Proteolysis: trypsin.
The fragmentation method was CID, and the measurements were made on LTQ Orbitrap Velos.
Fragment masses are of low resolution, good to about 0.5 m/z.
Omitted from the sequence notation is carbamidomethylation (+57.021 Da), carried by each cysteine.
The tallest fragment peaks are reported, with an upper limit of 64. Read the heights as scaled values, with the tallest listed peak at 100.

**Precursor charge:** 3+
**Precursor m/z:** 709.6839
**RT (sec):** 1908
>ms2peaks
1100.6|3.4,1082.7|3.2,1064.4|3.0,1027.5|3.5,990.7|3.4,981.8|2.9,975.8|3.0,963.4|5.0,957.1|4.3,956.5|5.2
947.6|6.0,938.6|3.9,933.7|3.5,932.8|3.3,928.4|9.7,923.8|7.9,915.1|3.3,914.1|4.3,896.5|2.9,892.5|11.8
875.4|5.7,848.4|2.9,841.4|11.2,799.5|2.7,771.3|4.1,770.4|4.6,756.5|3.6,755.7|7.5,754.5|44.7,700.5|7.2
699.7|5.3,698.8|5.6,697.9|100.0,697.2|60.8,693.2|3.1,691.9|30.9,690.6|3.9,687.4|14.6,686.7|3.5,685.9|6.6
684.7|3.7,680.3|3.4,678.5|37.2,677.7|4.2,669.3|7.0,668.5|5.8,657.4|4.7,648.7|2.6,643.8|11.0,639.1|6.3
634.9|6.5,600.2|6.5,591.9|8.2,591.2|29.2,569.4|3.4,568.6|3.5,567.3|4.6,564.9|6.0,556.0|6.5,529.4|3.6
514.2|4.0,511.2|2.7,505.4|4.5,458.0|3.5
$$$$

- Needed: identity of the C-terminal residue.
  K, that is, lysine.

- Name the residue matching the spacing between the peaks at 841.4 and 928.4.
  It works out to 87.0, which fits serine (S) (residue mass 87.0).

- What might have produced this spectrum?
  SQNQAQVGTLTASSPPYSYK
Conf.: 0.99

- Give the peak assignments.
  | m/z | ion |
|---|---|
| 754.5 | y(6) |
| 841.4 | y(7) |
| 928.4 | y(8) |
| 1100.6 | y(10) |
| 529.4 | b(5) |
| 756.5 | b(7) |
| 1027.5 | b(10) |
| 643.8 | b(13)++ |
| 687.4 | b(14)++ |
| 591.2 | b(12)-H2O++ |
| 678.5 | b(14)-H2O++ |

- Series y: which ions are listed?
  y6, y7, y8 and y10.

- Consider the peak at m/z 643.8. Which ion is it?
  That's b(13)++ at m/z 643.8, in other words the first 13 residues (SQNQAQVGTLTAS), charge 2+.

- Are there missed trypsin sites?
  Missed cleavages: none.